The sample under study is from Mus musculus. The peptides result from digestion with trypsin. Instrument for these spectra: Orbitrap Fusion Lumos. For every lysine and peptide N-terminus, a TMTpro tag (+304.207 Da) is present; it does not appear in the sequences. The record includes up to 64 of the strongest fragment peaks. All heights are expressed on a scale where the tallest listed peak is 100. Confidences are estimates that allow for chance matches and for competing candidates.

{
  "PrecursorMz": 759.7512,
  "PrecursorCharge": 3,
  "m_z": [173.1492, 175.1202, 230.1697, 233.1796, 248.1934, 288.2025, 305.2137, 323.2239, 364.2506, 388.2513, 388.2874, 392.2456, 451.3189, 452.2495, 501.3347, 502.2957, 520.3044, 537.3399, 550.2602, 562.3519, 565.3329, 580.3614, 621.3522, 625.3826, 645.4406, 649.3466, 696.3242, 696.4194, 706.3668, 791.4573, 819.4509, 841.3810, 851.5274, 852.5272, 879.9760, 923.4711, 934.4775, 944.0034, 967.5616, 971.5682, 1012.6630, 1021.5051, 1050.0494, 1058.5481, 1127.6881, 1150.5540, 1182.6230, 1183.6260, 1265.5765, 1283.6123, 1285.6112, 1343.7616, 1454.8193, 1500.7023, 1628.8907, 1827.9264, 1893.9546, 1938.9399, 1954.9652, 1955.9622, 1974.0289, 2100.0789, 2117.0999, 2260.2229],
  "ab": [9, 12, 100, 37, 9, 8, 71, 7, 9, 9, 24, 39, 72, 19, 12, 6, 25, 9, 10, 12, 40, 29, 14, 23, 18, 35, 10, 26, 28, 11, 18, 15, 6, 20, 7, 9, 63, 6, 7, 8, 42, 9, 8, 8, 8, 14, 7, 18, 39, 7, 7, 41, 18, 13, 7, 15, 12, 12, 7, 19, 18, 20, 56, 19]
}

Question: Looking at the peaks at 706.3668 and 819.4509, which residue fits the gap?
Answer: Observed difference: 113.0841. Matching residue: leucine or isoleucine (L/I). Residue mass: 113.0841.

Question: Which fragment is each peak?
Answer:
y1 451.3189
y2 580.3614
y3 1012.6630
y4 1127.6881
y6 1343.7616
y9 1628.8907
b1 392.2456
b2 520.3044
b3 649.3466
b4 706.3668
b5 819.4509
b6 934.4775
b7 1021.5051
b8 1150.5540
b9 1265.5765
y2-18 562.3519
b2-18 502.2957
a1 364.2506
a3 621.3522
a5 791.4573
intact tag 305.2137

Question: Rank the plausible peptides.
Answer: SQEGLDSEDKEK
Estimated confidence: secure
Other candidates: none in contention

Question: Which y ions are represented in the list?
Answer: y1, y2, y3, y4, y6 and y9.

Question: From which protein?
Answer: Plasma membrane calcium-transporting ATPase 4 (Atp2b4, Q6Q477), residues 329 to 340.